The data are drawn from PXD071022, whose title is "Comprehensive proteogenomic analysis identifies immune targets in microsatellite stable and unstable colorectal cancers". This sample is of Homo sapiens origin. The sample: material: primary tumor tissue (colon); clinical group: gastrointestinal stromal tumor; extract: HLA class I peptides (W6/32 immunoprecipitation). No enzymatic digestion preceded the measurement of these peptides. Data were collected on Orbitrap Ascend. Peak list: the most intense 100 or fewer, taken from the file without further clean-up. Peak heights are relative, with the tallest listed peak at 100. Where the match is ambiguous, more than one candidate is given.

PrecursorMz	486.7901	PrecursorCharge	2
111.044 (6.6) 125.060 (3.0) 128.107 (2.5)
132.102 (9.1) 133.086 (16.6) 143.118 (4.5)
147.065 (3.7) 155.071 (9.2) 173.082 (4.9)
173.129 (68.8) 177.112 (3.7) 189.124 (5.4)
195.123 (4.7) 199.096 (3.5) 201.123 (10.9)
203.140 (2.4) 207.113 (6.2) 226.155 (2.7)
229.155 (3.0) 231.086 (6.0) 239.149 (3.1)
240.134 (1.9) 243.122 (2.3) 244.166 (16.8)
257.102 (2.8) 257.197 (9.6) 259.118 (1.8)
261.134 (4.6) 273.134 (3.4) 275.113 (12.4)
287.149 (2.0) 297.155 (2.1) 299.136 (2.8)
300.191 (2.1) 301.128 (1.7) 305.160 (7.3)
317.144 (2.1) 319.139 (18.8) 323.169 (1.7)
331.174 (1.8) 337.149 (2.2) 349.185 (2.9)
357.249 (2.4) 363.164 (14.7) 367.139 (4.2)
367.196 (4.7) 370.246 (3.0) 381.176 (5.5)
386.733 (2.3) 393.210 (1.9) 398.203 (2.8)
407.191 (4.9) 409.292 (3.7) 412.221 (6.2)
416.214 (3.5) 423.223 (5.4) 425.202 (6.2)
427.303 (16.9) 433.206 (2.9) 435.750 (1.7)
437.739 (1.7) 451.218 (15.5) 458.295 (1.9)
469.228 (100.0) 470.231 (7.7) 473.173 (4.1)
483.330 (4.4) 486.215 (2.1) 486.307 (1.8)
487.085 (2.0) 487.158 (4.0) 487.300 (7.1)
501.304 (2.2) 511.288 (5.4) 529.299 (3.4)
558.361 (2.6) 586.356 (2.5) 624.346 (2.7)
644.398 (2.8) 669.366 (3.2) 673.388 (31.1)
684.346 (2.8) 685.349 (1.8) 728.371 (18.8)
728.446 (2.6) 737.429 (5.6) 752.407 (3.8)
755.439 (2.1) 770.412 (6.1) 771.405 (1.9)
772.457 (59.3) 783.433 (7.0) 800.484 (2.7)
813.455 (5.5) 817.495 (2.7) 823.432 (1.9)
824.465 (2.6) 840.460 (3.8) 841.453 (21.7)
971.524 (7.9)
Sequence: SIVSQTIPK
Assignment confidence: confident
Modifications: none
Chemical formula: C43H77N11O14
Calculated mass: 971.5651 Da
Mass error: +0.5 ppm
Explained intensity: 28%
From protein: Coiled-coil domain-containing protein 91 (CCDC91, Q7Z6B0)
Residues: 79-87
Species: Homo sapiens
Neutral mass: 971.566 Da
Fragment assignments:
a2: 173.129
b2: 201.123
y2-H2O: 226.155
y2: 244.166
internal SQT-H2O: 299.136
b3: 300.191
internal SQT: 317.144
y3: 357.249
y7²⁺: 386.733
internal VSQT: 416.214
y4: 458.295
y5: 586.356
y6: 673.388
y7: 772.457